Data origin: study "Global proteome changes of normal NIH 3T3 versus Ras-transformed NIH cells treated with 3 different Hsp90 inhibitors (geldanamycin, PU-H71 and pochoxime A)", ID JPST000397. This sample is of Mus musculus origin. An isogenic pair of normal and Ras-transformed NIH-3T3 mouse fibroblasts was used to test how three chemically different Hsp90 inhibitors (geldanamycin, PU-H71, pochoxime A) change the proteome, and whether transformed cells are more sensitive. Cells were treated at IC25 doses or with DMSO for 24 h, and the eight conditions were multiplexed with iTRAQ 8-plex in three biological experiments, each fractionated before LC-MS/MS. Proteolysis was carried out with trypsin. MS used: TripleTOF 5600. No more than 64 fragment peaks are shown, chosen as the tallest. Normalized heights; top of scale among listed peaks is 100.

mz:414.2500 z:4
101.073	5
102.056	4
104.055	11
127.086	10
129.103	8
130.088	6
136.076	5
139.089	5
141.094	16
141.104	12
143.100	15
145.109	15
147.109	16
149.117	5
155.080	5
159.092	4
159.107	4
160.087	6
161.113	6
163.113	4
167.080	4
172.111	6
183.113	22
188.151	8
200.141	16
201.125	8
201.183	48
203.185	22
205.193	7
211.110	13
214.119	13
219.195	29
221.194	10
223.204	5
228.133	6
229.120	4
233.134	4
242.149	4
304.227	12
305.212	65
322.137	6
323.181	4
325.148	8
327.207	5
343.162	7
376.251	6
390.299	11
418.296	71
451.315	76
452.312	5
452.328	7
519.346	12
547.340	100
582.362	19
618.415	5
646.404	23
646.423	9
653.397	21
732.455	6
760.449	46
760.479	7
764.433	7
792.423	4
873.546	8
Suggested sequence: [iTRAQ8plex]-LEVNLQAMK[iTRAQ8plex]
Chance of being right: 99%
Alternative assignments: none found
Formula: C59[13C]14H128N18[15N]2O20S
Calculated mass: 1652.9745 Da
Cleavages seen: 8 of 8
Organism: Mus musculus
Order not fixed by the main ion series: none
Identified fragments: {"451.315": "y1+", "582.362": "y2+", "653.397": "y3+", "327.207": "y3++", "418.296": "b1+", "547.340": "b2+", "646.404": "b3+", "760.449": "b4+", "873.546": "b5+", "764.433": "y4-NH3+", "390.299": "a1+", "519.346": "a2+", "618.415": "a3+", "732.455": "a4+", "200.141": "NL-CO internal", "201.125": "EV-CO internal", "211.110": "EV-H2O internal", "214.119": "VN internal", "228.133": "NL internal", "229.120": "EV internal", "242.149": "LQ internal", "343.162": "EVN internal", "102.056": "immonium E", "104.055": "immonium M", "305.212": "cleaved tag"}